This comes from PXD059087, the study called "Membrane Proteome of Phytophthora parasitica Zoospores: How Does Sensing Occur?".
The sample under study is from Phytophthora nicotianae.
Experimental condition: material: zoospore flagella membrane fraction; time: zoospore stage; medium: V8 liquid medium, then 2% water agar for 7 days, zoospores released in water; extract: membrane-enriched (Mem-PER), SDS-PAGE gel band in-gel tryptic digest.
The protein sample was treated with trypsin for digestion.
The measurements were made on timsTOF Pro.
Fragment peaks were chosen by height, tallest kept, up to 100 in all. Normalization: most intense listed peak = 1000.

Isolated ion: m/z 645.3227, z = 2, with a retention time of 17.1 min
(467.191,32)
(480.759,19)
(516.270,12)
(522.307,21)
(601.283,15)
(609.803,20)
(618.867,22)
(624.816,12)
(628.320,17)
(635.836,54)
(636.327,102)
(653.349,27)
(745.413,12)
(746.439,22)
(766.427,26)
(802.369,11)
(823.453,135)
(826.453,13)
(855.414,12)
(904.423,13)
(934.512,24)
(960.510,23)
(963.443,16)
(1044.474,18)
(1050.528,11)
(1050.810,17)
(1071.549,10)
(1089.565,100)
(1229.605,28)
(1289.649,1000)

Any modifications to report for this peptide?
Yes, this peptide has deamidation on Q2.

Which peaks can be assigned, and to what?
m/z 522.31: y4
m/z 653.35: y5 +M
m/z 766.43: y6 +L
m/z 823.45: y7 +G
m/z 960.51: y8 +H
m/z 480.76: y8(2+)
m/z 1089.57: y9 +E
m/z 609.80: y10(2+) +Q[Deamidated]
m/z 467.19: b4
m/z 1044.47: b9
m/z 636.33: y5-NH3
m/z 1071.55: y9-H2O
m/z 601.28: y10-NH3(2+)

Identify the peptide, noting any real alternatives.
1) AQ[Deamidated]EHGLMYIAR (confidence 0.99)

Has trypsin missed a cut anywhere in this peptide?
Missed cleavages: none.

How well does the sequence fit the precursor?
The calculated m/z equals 645.3190; accordingly, the error equals +5.8 ppm.